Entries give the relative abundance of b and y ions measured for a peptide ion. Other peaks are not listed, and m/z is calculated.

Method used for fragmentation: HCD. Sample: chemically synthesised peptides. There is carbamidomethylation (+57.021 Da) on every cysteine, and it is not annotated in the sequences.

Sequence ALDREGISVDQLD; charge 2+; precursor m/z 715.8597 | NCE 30
134.0448 14 y1
185.1284 18 b2
247.1288 44 y2
421.7220 16 b8^2+
456.2565 11 b4
528.7697 38 b10^2+
592.7990 13 b11^2+
642.3206 11 b6
649.3409 17 b12^2+
755.4046 85 b7
842.4366 51 b8
941.5051 72 b9
1056.5320 86 b10
1184.5906 100 b11

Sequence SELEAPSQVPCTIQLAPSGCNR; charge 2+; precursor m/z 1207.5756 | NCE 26
217.0819 3 b2
330.1660 4 b3
459.2086 6 b4
530.2457 7 b5
690.2988 63 y6
737.3505 2 y13^2+
761.3359 27 y7
842.3890 10 b8
874.4200 8 y8
941.4575 35 b9
942.9564 48 y17^2+
978.4749 16 y18^2+
1002.4785 12 y9
1115.5626 3 y10
1198.5409 4 b11
1216.6102 3 y11
1412.6726 3 b13
1473.6937 100 y13
1572.7621 9 y14
1653.8153 3 b15
1724.8524 8 b16
1884.9055 15 y17

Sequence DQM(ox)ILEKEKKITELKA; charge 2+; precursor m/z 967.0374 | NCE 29
218.1499 32 y2
244.0928 29 b2
331.2340 25 y3
391.1282 55 b3
460.2766 10 y4
504.2122 28 b4
561.3243 20 y5
617.2963 12 b5
674.4083 6 y6
686.8788 5 b11^2+
715.4349 11 y12^2+
746.3389 7 b6
771.9769 5 y13^2+
801.9240 26 b13^2+
802.5033 11 y7
845.4946 10 y14^2+
858.4661 69 b14^2+
909.5239 22 y15^2+
922.5135 100 b15^2+
930.5983 8 y8
1003.4765 6 b8
1059.6409 12 y9
1187.7358 18 y10
1316.7784 10 y11
1372.7505 6 b11
1429.8624 8 y12

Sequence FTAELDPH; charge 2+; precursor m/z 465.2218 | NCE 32
156.0768 24 y1
249.1234 11 b2
253.1295 100 y2
368.1565 7 y3
449.2031 2 b4
481.2405 7 y4
610.2831 7 y5
681.3203 20 y6
782.3679 6 y7

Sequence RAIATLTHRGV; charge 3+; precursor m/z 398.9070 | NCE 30
118.0863 2 y1
175.1077 1 y2
228.1455 3 b2
234.6375 17 y4^2+
257.1608 3 b5^2+
285.1613 23 y5^2+
331.2088 13 y3
341.2296 23 b3
341.7034 7 y6^2+
364.2267 2 b7^2+
392.2272 3 y7^2+
412.2667 49 b4
468.2677 59 y4
510.8067 1 b9^2+
513.3143 75 b5
539.3174 2 b10^2+
569.3154 100 y5
626.3984 21 b6
682.3995 20 y6
727.4461 3 b7
783.4471 6 y7
854.4843 1 y8

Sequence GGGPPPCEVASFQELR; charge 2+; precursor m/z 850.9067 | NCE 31
172.0717 1 b3
175.1190 7 y1
269.1244 37 b4
288.2030 13 y2
366.1772 24 b5
417.2456 4 y3
463.2299 2 b6
545.3042 5 y4
623.2606 2 b7
668.3217 14 y11^2+
692.3726 6 y5
716.8481 100 y12^2+
752.3032 4 b8
765.3745 68 y13^2+
779.4046 20 y6
793.8852 4 y14^2+
850.4418 35 y7
922.4088 2 b10
949.5101 22 y8
1078.5527 14 y9
1238.5834 14 y10
1335.6361 83 y11
1432.6890 85 y12

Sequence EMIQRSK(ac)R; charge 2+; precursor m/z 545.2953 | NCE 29
175.1190 69 y1
261.0904 32 b2
345.2245 15 y2
415.2538 7 y6^2+
432.2565 25 y3
480.7740 100 y7^2+
658.3341 7 b5
915.4717 33 b7

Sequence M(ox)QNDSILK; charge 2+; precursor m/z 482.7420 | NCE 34
147.1128 100 y1
260.1969 95 y2
276.1013 19 b2
373.2809 12 y3
390.1442 7 b3
460.3130 25 y4
505.1711 9 b4
575.3399 27 y5
592.2031 10 b5
689.3828 69 y6
817.4414 15 y7

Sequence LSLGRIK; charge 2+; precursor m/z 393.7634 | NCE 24
147.1128 6 y1
201.1234 38 b2
293.7054 31 y5^2+
337.2214 49 y6^2+
416.2980 1 y3
473.3195 47 y4
527.3300 4 b5
586.4035 96 y5
640.4141 4 b6
673.4355 100 y6

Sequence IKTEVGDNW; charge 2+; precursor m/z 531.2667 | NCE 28
205.0972 100 y1
242.1863 57 b2
319.1401 46 y2
343.2340 11 b3
372.2003 4 b7^2+
429.2218 5 b8^2+
434.1670 4 y3
472.2766 24 b4
491.1885 20 y4
571.3450 55 b5
590.2569 24 y5
628.3665 8 b6
719.2995 2 y6
743.3934 30 b7
820.3472 13 y7
857.4363 61 b8
948.4421 21 y8